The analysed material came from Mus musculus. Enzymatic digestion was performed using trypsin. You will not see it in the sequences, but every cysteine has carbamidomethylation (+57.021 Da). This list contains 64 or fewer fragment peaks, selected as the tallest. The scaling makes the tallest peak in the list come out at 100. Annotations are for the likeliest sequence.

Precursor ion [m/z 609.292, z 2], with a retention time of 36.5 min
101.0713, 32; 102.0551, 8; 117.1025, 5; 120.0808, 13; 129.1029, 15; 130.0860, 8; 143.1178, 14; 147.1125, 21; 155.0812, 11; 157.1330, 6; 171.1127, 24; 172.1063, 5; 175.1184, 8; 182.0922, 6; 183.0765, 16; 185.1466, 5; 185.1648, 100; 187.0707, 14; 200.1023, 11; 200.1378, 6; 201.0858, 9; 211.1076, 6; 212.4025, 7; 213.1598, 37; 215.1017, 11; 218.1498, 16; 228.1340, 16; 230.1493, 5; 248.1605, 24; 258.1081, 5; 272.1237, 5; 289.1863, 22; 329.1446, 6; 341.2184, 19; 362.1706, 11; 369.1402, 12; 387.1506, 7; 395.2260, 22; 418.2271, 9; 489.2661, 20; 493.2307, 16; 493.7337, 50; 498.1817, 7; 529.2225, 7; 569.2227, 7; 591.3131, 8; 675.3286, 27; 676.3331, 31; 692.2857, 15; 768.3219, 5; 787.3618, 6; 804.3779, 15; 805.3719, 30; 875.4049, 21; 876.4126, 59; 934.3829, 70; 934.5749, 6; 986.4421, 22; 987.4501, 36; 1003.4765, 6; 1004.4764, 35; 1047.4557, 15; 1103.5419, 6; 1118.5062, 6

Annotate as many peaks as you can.
175.12 = y1 +R | 692.29 = y6 | 934.38 = y9 +GGQ | 1047.46 = y10 +I | 1118.51 = y11 +A | 171.11 = b2 +VA | 341.22 = b4 +IG | 143.12 = a2 | 101.07 = imm(Q) | 102.06 = imm(E)

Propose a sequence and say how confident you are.
VAIGGQSDEGER (99%)
Probably co-isolated: IVQAEGEAEAAK [z=2] - 147.11 = y1 | 213.16 = b2 | 218.15 = y2 | 289.19 = y3 | 418.23 = y4 | 489.27 = y5 | 675.33 = y7 | 804.38 = y8 | 875.40 = y9